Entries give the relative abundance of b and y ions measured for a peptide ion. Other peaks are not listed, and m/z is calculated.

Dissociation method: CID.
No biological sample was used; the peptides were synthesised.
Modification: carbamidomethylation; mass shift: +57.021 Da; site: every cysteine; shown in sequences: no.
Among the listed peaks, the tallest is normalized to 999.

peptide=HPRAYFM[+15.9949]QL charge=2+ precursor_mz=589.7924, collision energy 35
235.119,144 [b2+]
260.160,60 [y2+]
313.164,5 [b5++]
386.698,8 [b6++]
391.220,35 [b3+]
407.196,62 [y3+]
460.216,101 [b7++]
462.257,35 [b4+]
521.263,372 [y8++]
524.245,999 [b8++]
554.264,114 [y4+]
625.320,103 [b5+]
717.328,12 [y5+]
772.389,117 [b6+]
788.365,63 [y6+]
919.424,194 [b7+]
944.466,152 [y7+]
1041.519,335 [y8+]
1047.483,17 [b8+]

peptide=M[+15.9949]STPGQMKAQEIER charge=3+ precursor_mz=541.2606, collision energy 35
175.119,8 [y1+]
209.126,2 [y3++]
235.075,124 [b2+]
304.162,7 [y2+]
336.122,35 [b3+]
373.196,16 [y6++]
417.246,21 [y3+]
433.175,4 [b4+]
437.243,28 [y7++]
439.199,6 [b8++]
474.717,4 [b9++]
502.763,75 [y8++]
546.288,13 [y4+]
566.793,13 [y9++]
595.303,38 [y10++]
618.255,5 [b6+]
643.830,999 [y11++]
674.347,25 [y5+]
694.354,271 [y12++]
724.331,10 [b13++]
737.870,99 [y13++]
745.384,23 [y6+]
749.296,7 [b7+]
873.479,3 [y7+]
877.391,4 [b8+]
948.428,1 [b9+]
1004.519,2 [y8+]
1189.599,1 [y10+]

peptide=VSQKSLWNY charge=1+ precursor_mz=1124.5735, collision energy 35
315.166,1 [b3+]
443.261,101 [b4+]
482.203,19 [y3+]
530.293,126 [b5+]
595.287,9 [y4+]
643.377,490 [b6+]
682.320,23 [y5+]
810.414,253 [y6+]
829.457,999 [b7+]
938.473,103 [y7+]
943.500,468 [b8+]
1025.505,56 [y8+]

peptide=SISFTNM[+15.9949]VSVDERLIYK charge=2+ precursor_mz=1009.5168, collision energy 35
288.155,11 [b3+]
310.176,128 [y2+]
423.260,47 [y3+]
435.224,13 [b4+]
518.295,49 [y8++]
536.271,90 [b5+]
536.344,90 [y4+]
611.346,17 [y10++]
650.314,31 [b6+]
692.445,212 [y5+]
741.848,88 [b13++]
741.885,88 [y12++]
792.409,127 [y13++]
797.350,110 [b7+]
798.390,110 [b14++]
821.488,999 [y6+]
854.932,53 [b15++]
865.943,130 [y14++]
896.418,131 [b8+]
909.459,618 [y15++]
936.464,492 [b16++]
936.515,492 [y7+]
983.450,89 [b9+]
1035.583,110 [y8+]
1082.519,38 [b10+]
1122.615,535 [y9+]
1197.546,169 [b11+]
1221.684,236 [y10+]
1326.588,38 [b12+]
1368.719,81 [y11+]
1482.689,155 [b13+]
1482.762,155 [y12+]
1583.810,48 [y13+]
1595.773,84 [b14+]
1708.857,481 [b15+]
1730.878,14 [y14+]
1817.910,16 [y15+]
1871.921,74 [b16+]

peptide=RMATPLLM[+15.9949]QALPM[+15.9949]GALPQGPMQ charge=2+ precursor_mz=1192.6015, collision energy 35
359.186,5 [b3+]
375.170,15 [y3+]
432.191,73 [y4+]
460.234,29 [b4+]
557.286,5 [b5+]
560.250,7 [y5+]
657.302,638 [y6+]
670.365,27 [b12++]
670.370,27 [b6+]
770.387,114 [y7+]
772.393,7 [b14++]
783.455,62 [b7+]
807.912,8 [b15++]
841.424,9 [y8+]
864.454,18 [b16++]
898.445,26 [y9+]
912.980,11 [b17++]
930.490,58 [b8+]
977.010,22 [b18++]
1005.520,37 [b19++]
1045.480,18 [y10+]
1054.047,14 [b20++]
1058.549,50 [b9+]
1119.567,157 [b21++]
1129.586,157 [b10+]
1142.533,899 [y11+]
1242.670,999 [b11+]
1255.617,94 [y12+]
1326.654,26 [y13+]
1339.723,11 [b12+]
1454.713,24 [y14+]
1486.758,54 [b13+]
1543.779,16 [b14+]
1601.748,35 [y15+]
1614.816,127 [b15+]
1714.833,21 [y16+]
1727.901,862 [b16+]
1824.953,8 [b17+]
1827.917,3 [y17+]
1924.969,53 [y18+]
1953.012,58 [b18+]

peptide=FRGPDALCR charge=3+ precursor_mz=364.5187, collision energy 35
168.078,21 [y2++]
175.119,49 [y1+]
181.103,6 [b3++]
224.620,177 [y3++]
229.629,8 [b4++]
260.139,96 [y4++]
287.143,353 [b5++]
304.177,41 [b2+]
317.652,12 [y5++]
322.661,293 [b6++]
335.150,999 [y2+]
361.198,1 [b3+]
379.203,195 [b7++]
394.690,34 [y7++]
448.234,410 [y3+]
458.251,37 [b4+]
459.219,62 [b8++]
472.740,122 [y8++]
519.271,229 [y4+]
573.278,111 [b5+]
634.298,29 [y5+]
644.315,166 [b6+]
757.399,9 [b7+]
788.372,1 [y7+]

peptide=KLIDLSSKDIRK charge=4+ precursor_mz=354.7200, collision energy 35
147.113,49 [y1+]
152.111,1 [y2++]
177.780,5 [y4+++]
178.139,5 [b3++]
208.653,999 [y3++]
220.478,1 [y5+++]
235.652,4 [b4++]
242.186,9 [b2+]
249.489,15 [y6+++]
266.166,15 [y4++]
278.500,22 [y7+++]
292.194,13 [b5++]
303.214,49 [y2+]
316.194,383 [y8+++]
330.214,10 [y5++]
334.194,12 [b9+++]
354.536,4 [y9+++]
371.889,8 [b10+++]
373.730,65 [y6++]
379.226,1 [b7++]
392.231,13 [y10+++]
417.246,181 [y7++]
423.922,34 [b11+++]
429.926,45 [y11+++]
443.274,8 [b8++]
470.297,129 [b4+]
473.788,33 [y8++]
500.787,622 [b9++]
531.301,82 [y9++]
531.325,82 [y4+]
557.329,1 [b10++]
583.381,15 [b5+]
587.843,5 [y10++]
635.380,1 [b11++]
644.385,1 [y11++]
659.420,1 [y5+]
670.413,2 [b6+]
746.452,1 [y6+]
757.445,2 [b7+]
1113.651,1 [b10+]

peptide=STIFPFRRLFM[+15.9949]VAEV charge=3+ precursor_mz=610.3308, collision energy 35
189.087,10 [b2+]
247.129,15 [y2+]
302.171,5 [b3+]
318.166,6 [y3+]
417.234,6 [y4+]
425.235,1 [b7++]
449.239,6 [b4+]
546.292,4 [b5+]
559.827,8 [b9++]
564.270,6 [y5+]
568.816,3 [y9++]
633.361,8 [b10++]
642.350,2 [y10++]
690.876,59 [y11++]
693.361,1 [b6+]
706.879,31 [b11++]
711.338,1 [y6+]
756.413,88 [b12++]
764.411,165 [y12++]
791.932,371 [b13++]
820.953,306 [y13++]
824.422,3 [y7+]
849.462,3 [b7+]
856.453,999 [b14++]
871.477,3 [y14++]
980.523,1 [y8+]
1005.563,1 [b8+]
1136.625,1 [y9+]

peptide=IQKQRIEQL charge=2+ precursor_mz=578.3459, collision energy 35
242.150,412 [b2+]
249.655,1 [b4++]
260.160,86 [y2+]
327.706,4 [b5++]
370.245,34 [b3+]
384.248,33 [b6++]
389.203,23 [y3+]
448.769,69 [b7++]
457.775,456 [y7++]
498.303,105 [b4+]
502.287,22 [y4+]
512.799,999 [b8++]
521.804,491 [y8++]
654.405,94 [b5+]
658.388,177 [y5+]
767.489,214 [b6+]
786.447,408 [y6+]
896.531,441 [b7+]
914.542,681 [y7+]
1024.590,8 [b8+]
1042.600,14 [y8+]

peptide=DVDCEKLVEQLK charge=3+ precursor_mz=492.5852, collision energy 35
147.113,28 [y1+]
215.103,111 [b2+]
259.153,10 [y4++]
260.197,19 [y2+]
308.687,32 [y5++]
330.130,14 [b3+]
365.229,43 [y6++]
374.153,15 [b6++]
388.255,27 [y3+]
429.276,28 [y7++]
430.695,59 [b7++]
480.229,151 [b8++]
517.298,102 [y4+]
544.750,24 [b9++]
573.813,110 [y9++]
608.779,33 [b10++]
616.366,99 [y5+]
619.203,21 [b5+]
631.326,999 [y10++]
665.321,45 [b11++]
680.861,20 [y11++]
729.451,24 [y6+]
747.298,26 [b6+]
857.545,9 [y7+]
860.382,30 [b7+]
959.450,3 [b8+]
986.588,2 [y8+]
1088.493,1 [b9+]

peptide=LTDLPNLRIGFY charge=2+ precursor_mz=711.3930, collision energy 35
215.139,12 [b2+]
329.150,53 [y2+]
330.166,235 [b3+]
386.171,24 [y3+]
443.250,143 [b4+]
462.269,2 [b8++]
490.272,114 [y8++]
499.255,81 [y4+]
518.811,3 [b9++]
540.303,8 [b5+]
546.814,88 [y9++]
547.322,88 [b10++]
604.327,23 [y10++]
620.856,282 [b11++]
654.346,14 [b6+]
655.356,183 [y5+]
767.430,39 [b7+]
768.440,47 [y6+]
882.483,38 [y7+]
923.531,135 [b8+]
979.536,999 [y8+]
1036.615,92 [b9+]
1092.620,51 [y9+]
1093.636,80 [b10+]
1207.647,93 [y10+]
1240.705,17 [b11+]
1308.695,6 [y11+]

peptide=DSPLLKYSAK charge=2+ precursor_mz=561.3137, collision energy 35
203.066,9 [b2+]
218.150,8 [y2+]
300.119,12 [b3+]
305.182,19 [y3+]
355.216,4 [y6++]
409.226,1 [b7++]
411.758,31 [y7++]
413.203,40 [b4+]
452.742,21 [b8++]
460.284,999 [y8++]
468.245,95 [y4+]
488.261,15 [b9++]
503.800,455 [y9++]
526.287,50 [b5+]
596.340,135 [y5+]
654.382,7 [b6+]
709.424,185 [y6+]
817.445,15 [b7+]
822.508,63 [y7+]
904.477,12 [b8+]
919.561,83 [y8+]
975.515,22 [b9+]
1006.593,1 [y9+]

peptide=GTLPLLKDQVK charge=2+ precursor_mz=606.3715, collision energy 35
246.181,12 [y2+]
272.160,10 [b3+]
309.184,3 [y5++]
362.242,5 [b7++]
365.727,5 [y6++]
369.213,12 [b4+]
374.240,52 [y3+]
422.269,18 [y7++]
470.795,999 [y8++]
482.297,20 [b5+]
483.785,13 [b9++]
489.267,91 [y4+]
527.337,158 [y9++]
533.319,9 [b10++]
595.381,34 [b6+]
617.362,96 [y5+]
723.476,12 [b7+]
730.446,139 [y6+]
838.503,84 [b8+]
843.530,51 [y7+]
940.583,395 [y8+]
966.562,27 [b9+]
1053.667,12 [y9+]
1065.630,69 [b10+]
1154.714,1 [y10+]